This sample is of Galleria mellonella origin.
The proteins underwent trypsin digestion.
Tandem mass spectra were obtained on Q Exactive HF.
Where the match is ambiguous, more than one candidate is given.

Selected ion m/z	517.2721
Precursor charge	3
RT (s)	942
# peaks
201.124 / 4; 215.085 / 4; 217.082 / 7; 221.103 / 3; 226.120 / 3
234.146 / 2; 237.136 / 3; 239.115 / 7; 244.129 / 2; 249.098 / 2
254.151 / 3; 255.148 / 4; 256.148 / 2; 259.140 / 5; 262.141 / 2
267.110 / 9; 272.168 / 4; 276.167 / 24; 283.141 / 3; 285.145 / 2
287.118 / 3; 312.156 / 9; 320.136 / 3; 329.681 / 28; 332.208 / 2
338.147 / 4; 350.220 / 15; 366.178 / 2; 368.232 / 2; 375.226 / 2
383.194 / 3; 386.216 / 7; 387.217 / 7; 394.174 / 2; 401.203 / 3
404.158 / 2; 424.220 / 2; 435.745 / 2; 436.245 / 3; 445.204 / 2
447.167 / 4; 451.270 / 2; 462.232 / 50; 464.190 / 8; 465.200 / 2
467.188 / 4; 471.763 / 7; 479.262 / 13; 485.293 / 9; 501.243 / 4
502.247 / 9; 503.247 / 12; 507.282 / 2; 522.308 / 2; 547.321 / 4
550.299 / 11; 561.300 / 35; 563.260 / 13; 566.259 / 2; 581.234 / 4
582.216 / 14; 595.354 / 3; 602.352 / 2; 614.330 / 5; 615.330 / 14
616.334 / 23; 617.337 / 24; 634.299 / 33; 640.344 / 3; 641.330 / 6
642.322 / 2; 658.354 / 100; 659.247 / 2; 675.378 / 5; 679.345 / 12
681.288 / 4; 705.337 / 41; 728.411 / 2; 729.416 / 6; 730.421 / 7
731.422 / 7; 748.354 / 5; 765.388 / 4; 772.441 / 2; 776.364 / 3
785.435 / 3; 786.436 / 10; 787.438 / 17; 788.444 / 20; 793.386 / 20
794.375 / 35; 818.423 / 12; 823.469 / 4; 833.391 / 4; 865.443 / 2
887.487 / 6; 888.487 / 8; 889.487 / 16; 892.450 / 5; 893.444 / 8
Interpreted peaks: [(658.354, "y6"), (462.232, "y4"), (561.300, "y5"), (329.681, "y6^2+"), (276.167, "y2"), (793.386, "b7"), (350.220, "b3"), (479.262, "b4"), (679.345, "b6"), (550.299, "b5"), (641.330, "y6-NH3"), (892.450, "b8"), (259.140, "y2-NH3"), (467.188, "int HEAE"), (338.147, "int HEA"), (765.388, "a7"), (383.194, "int PVGE"), (640.344, "y6-H2O"), (320.136, "int HEA-H2O"), (254.151, "int PVG"), (776.364, "b7-NH3"), (332.208, "b3-H2O"), (522.308, "a5"), (451.270, "a4"), (366.178, "int VHE"), (445.204, "y4-NH3")]
Best hit: LVHEAENVPVGETR [99%]
Mods: none
Molecular formula: C66H108N20O23
Mass error: +3.1 ppm
Intensity explained: 40%
Bond coverage: 9 of 13
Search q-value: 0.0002
Neutral mass: 1548.794 Da